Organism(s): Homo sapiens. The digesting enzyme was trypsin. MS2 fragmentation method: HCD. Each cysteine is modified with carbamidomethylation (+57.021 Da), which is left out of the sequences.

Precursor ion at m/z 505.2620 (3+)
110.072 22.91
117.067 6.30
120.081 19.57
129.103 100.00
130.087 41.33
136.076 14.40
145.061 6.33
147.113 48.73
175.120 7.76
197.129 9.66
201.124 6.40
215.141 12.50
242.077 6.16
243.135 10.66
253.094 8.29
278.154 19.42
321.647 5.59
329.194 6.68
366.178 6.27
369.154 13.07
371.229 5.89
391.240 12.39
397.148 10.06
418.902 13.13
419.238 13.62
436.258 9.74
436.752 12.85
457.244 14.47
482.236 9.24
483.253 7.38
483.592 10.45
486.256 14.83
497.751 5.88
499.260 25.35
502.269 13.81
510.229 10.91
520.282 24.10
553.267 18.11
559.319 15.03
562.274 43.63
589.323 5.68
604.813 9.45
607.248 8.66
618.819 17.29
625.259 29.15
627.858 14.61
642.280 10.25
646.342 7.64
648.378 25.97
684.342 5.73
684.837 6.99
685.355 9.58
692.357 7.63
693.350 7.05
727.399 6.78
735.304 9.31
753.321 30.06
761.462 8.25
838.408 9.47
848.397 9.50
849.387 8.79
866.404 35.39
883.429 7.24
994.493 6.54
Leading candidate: GSDHLDQLKEIMK
Confidence: high, 99%
Elemental formula: C64H108N18O22S; Theoretical neutral mass: 1512.7606 Da; Error: +2.3 ppm; Share of listed intensity explained: 84%; Bonds covered: 12 of 12; Stretches of unproven order: none
Fragment assignments: y1 (147.11), y2 (278.15), y3 (391.24), y4 (520.28), y5 (648.38), y6 (761.46), y9²⁺ (559.32), y10²⁺ (627.86), y10³⁺ (418.90), y11²⁺ (685.36), y11³⁺ (457.24), y12³⁺ (486.26), b2 (145.06), b4 (397.15), b5 (510.23), b6 (625.26), b7 (753.32), b8 (866.40), b9 (994.49), b9²⁺ (497.75), b10²⁺ (562.27), b11²⁺ (618.82), b12²⁺ (684.34), y1-H2O (129.10), y1-NH3 (130.09), y4-H2O (502.27), y7-H2O²⁺ (436.26), y7-NH3²⁺ (436.75), b3-H2O (242.08), b6-H2O (607.25), b7-H2O (735.30), b8-H2O (848.40), b8-NH3 (849.39), b10-H2O²⁺ (553.27), a2 (117.07), a4 (369.15), a5 (482.24), a8 (838.41), p-H2O³⁺ (499.26), EI-CO internal (215.14), EI internal (243.14), DH internal (253.09), DHL internal (366.18), LKE internal (371.23), immonium H (110.07), y10³⁺+i (419.24)